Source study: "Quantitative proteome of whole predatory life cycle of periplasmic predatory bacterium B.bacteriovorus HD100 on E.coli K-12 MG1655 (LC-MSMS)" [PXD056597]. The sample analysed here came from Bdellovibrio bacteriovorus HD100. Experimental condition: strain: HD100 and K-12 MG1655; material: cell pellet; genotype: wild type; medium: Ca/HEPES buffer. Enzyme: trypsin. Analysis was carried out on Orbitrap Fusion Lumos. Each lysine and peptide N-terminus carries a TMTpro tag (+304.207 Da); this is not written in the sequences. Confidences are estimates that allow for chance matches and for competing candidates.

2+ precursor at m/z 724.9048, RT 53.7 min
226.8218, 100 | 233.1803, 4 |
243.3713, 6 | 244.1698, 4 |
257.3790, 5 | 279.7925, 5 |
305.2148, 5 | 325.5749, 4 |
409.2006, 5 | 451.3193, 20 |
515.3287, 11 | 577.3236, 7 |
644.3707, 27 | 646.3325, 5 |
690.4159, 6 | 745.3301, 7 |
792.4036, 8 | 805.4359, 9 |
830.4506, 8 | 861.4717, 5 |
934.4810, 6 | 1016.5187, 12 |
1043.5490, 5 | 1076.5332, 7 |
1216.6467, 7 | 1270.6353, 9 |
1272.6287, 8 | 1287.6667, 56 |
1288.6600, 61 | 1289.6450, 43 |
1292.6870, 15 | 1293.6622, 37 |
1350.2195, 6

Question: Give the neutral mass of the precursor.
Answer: 1447.795 Da; that is (m/z − 1.00728) times 2.

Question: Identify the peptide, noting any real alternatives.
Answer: TGNLDEVQIR, probability 0.99

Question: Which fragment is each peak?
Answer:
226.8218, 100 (?) | 233.1803, 4 (?) |
243.3713, 6 (?) | 244.1698, 4 (?) |
257.3790, 5 (?) | 279.7925, 5 (?) |
305.2148, 5 (tag ion) | 325.5749, 4 (?) |
409.2006, 5 (?) | 451.3193, 20 (?) |
515.3287, 11 (y4) | 577.3236, 7 (b3) |
644.3707, 27 (y5) | 646.3325, 5 (?) |
690.4159, 6 (b4) | 745.3301, 7 (?) |
792.4036, 8 (?) | 805.4359, 9 (b5) |
830.4506, 8 (?) | 861.4717, 5 (?) |
934.4810, 6 (b6) | 1016.5187, 12 (b7-NH3) |
1043.5490, 5 (y9) | 1076.5332, 7 (?) |
1216.6467, 7 (?) | 1270.6353, 9 (?) |
1272.6287, 8 (?) | 1287.6667, 56 (?) |
1288.6600, 61 (?) | 1289.6450, 43 (?) |
1292.6870, 15 (?) | 1293.6622, 37 (?) |
1350.2195, 6 (?)

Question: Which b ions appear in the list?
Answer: b3, b4, b5 and b6.

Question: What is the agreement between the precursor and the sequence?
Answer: Theoretical m/z 724.9050; mass error -0.3 ppm.

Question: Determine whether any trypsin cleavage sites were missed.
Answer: Zero missed sites.

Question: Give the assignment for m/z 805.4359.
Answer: What appears at m/z 805.4359 is b5, namely the first 5 residues (TGNLD), charge 1+.